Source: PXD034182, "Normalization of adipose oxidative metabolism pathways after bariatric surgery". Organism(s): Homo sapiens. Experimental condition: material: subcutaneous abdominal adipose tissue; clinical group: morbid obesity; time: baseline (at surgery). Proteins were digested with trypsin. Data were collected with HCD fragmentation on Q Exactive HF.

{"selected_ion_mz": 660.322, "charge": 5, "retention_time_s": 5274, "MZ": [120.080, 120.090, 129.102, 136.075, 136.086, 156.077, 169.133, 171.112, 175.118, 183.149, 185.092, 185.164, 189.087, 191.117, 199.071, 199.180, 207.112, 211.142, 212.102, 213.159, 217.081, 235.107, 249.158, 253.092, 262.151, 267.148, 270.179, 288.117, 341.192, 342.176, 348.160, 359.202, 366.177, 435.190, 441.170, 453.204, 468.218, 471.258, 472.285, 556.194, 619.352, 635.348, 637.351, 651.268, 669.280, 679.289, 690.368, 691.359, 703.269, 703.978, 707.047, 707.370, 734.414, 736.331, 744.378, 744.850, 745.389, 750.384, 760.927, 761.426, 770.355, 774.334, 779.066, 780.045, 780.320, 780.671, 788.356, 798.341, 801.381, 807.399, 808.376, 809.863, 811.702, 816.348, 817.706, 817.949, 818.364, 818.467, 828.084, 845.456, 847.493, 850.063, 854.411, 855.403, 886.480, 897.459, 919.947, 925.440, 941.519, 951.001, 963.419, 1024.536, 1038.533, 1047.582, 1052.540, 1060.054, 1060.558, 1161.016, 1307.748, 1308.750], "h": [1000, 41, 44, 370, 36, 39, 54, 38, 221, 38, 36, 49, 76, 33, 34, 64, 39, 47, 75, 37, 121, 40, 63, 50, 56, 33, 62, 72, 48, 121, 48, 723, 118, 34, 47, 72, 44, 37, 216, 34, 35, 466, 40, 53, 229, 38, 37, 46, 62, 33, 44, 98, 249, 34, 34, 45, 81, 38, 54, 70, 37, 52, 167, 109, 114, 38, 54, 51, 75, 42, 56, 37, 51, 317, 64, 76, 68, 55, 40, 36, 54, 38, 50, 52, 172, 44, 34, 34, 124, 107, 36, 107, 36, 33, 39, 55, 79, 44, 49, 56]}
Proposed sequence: LDHSTDFFSEAFEHNGRPYSLLVYIPSR [0.99]
Modifications: none | Formula: C151H217N39O45 | Calculated mass: 3296.5891 Da | Share of listed intensity explained: 71% | Cleavages seen: 19 of 27 | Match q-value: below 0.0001 | Neutral mass: 3296.574 Da | Residues whose order the peaks leave open: L1-H3, T5-D6, S9-E10, G16-R17, P18-L21
Fragment ions:
immonium F	120.080
immonium Y	136.075
y1+	175.118
int. IP-CO	183.149
int. PS	185.092
int. LV-CO	185.164
int. ST	189.087
int. TD-H2O	199.071
int. FS-CO	207.112
int. IP	211.142
int. LV	213.159
int. TD	217.081
int. FS	235.107
int. DH	253.092
y2+	262.151
int. SEA	288.117
y3-H2O+	341.192
y3-NH3+	342.176
b3-H2O+	348.160
y3+	359.202
b3+	366.177
b4-H2O+	435.190
int. DHST	441.170
b4+	453.204
y4+	472.285
y5+	635.348
b6-H2O+	651.268
b6+	669.280
y18+++	707.047
y6+	734.414
y13++	760.927
y13++ isotope	761.426
y20+++	779.066
a7+	788.356
b7-H2O+	798.341
b7+	816.348
b21+++	817.706
y14++	817.949
y21+++	828.084
y7+	847.493
b22+++	855.403
y15++	886.480
y16++	951.001
b8+	963.419
y17++	1024.536
y18++	1060.054
y18++ isotope	1060.558
y11+	1307.748
y11+ isotope	1308.750